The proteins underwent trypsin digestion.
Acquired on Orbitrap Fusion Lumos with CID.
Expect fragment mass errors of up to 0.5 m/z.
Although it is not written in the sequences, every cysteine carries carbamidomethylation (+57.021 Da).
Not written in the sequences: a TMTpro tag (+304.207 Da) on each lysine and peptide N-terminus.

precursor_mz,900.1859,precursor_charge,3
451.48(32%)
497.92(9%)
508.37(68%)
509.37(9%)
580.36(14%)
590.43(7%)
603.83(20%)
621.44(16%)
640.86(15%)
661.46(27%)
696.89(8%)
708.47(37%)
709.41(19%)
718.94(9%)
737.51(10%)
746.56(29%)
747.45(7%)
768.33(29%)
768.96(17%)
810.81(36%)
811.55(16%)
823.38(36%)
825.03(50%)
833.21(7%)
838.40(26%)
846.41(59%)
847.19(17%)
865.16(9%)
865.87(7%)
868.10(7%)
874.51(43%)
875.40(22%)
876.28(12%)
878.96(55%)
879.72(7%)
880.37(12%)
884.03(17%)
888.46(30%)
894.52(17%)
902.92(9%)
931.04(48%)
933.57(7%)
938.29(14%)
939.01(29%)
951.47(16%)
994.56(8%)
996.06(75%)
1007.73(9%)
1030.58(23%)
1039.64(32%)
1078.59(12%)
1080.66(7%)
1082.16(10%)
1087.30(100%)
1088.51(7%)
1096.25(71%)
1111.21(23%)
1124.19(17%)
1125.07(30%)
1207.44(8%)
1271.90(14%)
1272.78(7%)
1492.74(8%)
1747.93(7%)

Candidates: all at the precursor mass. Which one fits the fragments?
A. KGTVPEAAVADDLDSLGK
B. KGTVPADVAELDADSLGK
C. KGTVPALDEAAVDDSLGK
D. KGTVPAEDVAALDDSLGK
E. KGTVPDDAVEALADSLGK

Result: E, KGTVPDDAVEALADSLGK. Per candidate, the matched b and y ions number 14 for A, 17 for B, 16 for C, 15 for D and 25 for E.

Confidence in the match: high, 99%
Peak labels: 451.48 is y1; 508.37 is y2; 621.44 is y3; 708.47 is y4; 823.38 is y5; 1007.73 is y7; 1078.59 is y8; 1492.74 is y12; 737.51 is b1; 994.56 is b4; 497.92 is b4²⁺; 603.83 is b6²⁺; 661.46 is b7²⁺; 696.89 is b8²⁺; 746.56 is b9²⁺; 810.81 is b10²⁺; 846.41 is b11²⁺; 939.01 is b13²⁺; 996.06 is b14²⁺; 1039.64 is b15²⁺; 1096.25 is b16²⁺; 1125.07 is b17²⁺; 1030.58 is b15-H2O²⁺; 1087.30 is b16-H2O²⁺; 902.92 is b12²⁺ or y15²⁺; 509.37 is y2 M+1; 709.41 is y4 M+1